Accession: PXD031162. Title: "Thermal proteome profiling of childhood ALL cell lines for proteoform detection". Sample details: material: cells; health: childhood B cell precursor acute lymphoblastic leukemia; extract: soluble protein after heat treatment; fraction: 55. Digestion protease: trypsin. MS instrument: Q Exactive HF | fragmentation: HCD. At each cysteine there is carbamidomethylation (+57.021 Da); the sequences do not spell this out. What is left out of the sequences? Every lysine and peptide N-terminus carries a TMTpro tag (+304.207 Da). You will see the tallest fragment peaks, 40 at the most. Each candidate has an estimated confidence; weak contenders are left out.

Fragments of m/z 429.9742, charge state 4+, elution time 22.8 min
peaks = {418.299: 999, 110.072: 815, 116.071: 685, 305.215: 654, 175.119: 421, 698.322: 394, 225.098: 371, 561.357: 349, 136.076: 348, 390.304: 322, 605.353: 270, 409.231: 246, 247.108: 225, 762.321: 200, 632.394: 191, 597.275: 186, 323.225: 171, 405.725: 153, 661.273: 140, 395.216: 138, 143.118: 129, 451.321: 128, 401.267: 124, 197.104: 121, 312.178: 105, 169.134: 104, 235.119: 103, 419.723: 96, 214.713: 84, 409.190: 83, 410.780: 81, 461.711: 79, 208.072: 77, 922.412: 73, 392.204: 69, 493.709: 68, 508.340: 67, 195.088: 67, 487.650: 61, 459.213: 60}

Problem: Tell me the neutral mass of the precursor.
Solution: That works out to 1715.868 Da: (m/z − 1.00728) × 4.

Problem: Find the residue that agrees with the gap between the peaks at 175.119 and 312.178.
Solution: Measured gap 137.059 versus residue mass 137.059: a match to histidine (H).

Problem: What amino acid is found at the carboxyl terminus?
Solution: R, arginine.

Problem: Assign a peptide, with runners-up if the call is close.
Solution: LE(me)AVSHTSDM(ox)HR - 0.90

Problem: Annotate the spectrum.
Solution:
ion	m/z
b1+	418.299
imm H	110.072
cleaved tag	305.215
y1+	175.119
y6-CH4SO+	698.322
internal SH	225.098
b2+	561.357
a1+	390.304
y6+	762.321
b3+	632.394
y5-CH4SO+	597.275
y5+	661.273
y3-CH4SO+	395.216
internal SH-CO	197.104
y2+	312.178
y8-CH4SO++	461.711
y8-CH4SO+	922.412
y8++	493.709
y3+	459.213

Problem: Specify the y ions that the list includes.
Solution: y1, y2, y3, y5, y6 and y8.